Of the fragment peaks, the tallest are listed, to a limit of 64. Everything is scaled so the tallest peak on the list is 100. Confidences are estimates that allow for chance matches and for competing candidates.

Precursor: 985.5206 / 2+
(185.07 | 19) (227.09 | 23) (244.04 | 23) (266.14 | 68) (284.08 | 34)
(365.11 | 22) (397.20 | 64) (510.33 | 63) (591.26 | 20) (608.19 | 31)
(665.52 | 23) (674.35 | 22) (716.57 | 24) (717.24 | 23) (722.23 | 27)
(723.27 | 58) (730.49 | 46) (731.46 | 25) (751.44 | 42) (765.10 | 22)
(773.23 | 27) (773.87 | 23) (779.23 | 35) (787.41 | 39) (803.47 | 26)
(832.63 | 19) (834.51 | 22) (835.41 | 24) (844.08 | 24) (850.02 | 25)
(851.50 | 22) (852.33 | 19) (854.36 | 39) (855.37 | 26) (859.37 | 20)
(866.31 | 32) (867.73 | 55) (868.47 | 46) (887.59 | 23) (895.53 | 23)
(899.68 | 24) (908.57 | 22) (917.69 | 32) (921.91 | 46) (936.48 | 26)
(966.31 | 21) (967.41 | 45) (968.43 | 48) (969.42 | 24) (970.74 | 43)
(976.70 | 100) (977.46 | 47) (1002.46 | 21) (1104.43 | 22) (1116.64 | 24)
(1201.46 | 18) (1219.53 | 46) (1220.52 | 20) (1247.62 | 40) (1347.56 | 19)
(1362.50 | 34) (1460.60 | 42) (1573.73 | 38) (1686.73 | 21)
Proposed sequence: K(+8)VENEDMNK(+8)DQILLEK(+8) [99%]
Modifications: a heavy SILAC label on K1, a heavy SILAC label on K9 and a heavy SILAC label on K16 | Monoisotopic mass: 1969.0252 Da | Mass error: +0.7 ppm | Matched intensity: 57% | From protein: Septin-2 (SEPTIN2, Q15019) | Residues: 310-325 | Neutral mass: 1969.027 Da | Order not shown by the fragments: V2-E3, N4-E5, E15-K16
Explained peaks: y(2) = 284.08; y(3) = 397.20; y(4) = 510.33; y(6) = 751.44; y(7) = 866.31; y(8) = 1002.46; y(9) = 1116.64; y(10) = 1247.62; y(11) = 1362.50; y(13) 2+ = 803.47; y(15) 2+ = 917.69; b(3) = 365.11; b(5) = 608.19; b(6) = 723.27; b(7) = 854.36; b(8) = 968.43; b(9) = 1104.43; b(10) = 1219.53; b(11) = 1347.56; b(11) 2+ = 674.35; b(12) = 1460.60; b(13) = 1573.73; b(13) 2+ = 787.41; b(14) = 1686.73; b(14) 2+ = 844.08; y(2)-H2O = 266.14; b(5)-NH3 = 591.26; b(10)-H2O = 1201.46; b(15) 2+ or y(15)-H2O 2+ = 908.57; p-H2O 2+ = 976.70; b(7) 13C = 855.37; b(8) 13C = 969.42; b(10) 13C = 1220.52

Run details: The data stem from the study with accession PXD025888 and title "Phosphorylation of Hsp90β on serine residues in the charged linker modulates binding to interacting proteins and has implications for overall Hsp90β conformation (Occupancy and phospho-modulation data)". Organism of origin: Homo sapiens. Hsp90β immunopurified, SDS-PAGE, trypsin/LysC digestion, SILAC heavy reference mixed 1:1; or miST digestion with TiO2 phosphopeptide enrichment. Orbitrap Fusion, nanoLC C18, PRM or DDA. Which instrument? Orbitrap Fusion. Fragment m/z values are accurate only to about 0.5.